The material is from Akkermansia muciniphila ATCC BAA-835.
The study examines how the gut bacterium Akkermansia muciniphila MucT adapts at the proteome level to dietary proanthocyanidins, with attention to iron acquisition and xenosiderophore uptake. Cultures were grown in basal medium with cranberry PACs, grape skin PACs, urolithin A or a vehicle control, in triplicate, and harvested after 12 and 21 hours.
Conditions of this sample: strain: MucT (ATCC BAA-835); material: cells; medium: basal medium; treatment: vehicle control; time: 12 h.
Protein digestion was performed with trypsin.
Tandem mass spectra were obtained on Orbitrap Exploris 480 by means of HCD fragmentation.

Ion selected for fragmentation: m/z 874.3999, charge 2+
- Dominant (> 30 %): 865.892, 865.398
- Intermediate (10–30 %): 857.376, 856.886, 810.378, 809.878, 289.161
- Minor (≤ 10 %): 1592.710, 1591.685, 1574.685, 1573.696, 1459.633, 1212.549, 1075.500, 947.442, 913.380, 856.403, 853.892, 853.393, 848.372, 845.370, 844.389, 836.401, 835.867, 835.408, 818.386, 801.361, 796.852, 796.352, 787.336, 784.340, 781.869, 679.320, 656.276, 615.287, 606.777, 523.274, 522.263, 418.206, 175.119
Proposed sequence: EGGFQHQEGGFRENR
Match probability: 0.99
Error: +1.7 ppm
Matched intensity: 74%
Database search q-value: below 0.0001
Neutral mass: 1746.785 Da
Labelled peaks: 175.119 [y1], 289.161 [y2], 418.206 [y3], 606.777 [y10-NH3++], 615.287 [y10++], 656.276 [b6], 679.320 [y11++], 784.340 [b7], 787.336 [b14++], 801.361 [y14-NH3++], 809.878 [y14++], 810.378 [y14++ isotope], 818.386 [y7-NH3], 835.408 [y7], 865.398 [parent-H2O++], 865.892 [parent-NH3++], 913.380 [b8], 947.442 [y8-NH3], 1075.500 [y9-NH3], 1212.549 [y10-NH3], 1459.633 [b13], 1573.696 [b14]